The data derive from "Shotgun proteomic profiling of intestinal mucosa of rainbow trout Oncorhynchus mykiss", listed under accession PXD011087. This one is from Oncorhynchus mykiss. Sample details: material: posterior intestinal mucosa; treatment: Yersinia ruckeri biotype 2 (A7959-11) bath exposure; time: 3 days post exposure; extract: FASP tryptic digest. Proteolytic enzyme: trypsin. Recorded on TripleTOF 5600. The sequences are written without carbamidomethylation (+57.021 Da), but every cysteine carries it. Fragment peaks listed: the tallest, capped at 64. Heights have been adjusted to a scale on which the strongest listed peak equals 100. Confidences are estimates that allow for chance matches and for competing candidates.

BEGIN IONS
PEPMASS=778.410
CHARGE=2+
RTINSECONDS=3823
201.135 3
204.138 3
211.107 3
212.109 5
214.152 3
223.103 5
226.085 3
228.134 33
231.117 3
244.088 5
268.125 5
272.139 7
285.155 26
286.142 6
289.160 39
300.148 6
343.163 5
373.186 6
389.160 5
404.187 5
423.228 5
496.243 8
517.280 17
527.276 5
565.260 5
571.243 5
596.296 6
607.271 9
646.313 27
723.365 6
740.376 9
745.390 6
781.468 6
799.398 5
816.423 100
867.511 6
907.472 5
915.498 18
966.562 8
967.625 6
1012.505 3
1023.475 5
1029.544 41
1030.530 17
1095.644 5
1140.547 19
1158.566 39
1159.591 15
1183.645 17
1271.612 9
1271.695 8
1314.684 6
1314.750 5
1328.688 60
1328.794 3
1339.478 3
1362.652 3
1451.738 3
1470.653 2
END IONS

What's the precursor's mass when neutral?
1554.805 Da, which is the difference m/z − 1.00728 multiplied by 2.

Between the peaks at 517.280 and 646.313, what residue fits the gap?
Difference 129.033, in line with glutamate (E) (residue mass 129.043).

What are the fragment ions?
* 289.160 = y2 +NR
* 404.187 = y3 +D
* 517.280 = y4 +L
* 646.313 = y5 +E
* 816.423 = y7 +GL
* 915.498 = y8 +V
* 1029.544 = y9 +N
* 1158.566 = y10 +E
* 1328.688 = y12 +GL
* 228.134 = b2 +NL
* 285.155 = b3 +G
* 527.276 = b5 +LE
* 272.139 = y2-NH3
* 799.398 = y7-NH3
* 1012.505 = y9-NH3
* 1140.547 = y10-H2O
* 211.107 = b2-NH3
* 268.125 = b3-NH3
* 723.365 = b7-NH3
* 343.163 = int. ENV

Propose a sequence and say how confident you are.
- NLGLENVGLELDNR, 0.99

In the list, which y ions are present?
y2, y3, y4, y5, y7, y8, y9, y10 and y12.

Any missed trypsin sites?
Zero.

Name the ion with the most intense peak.
m/z 816.423 is y7: the last 7 residues (GLELDNR), charge 1+.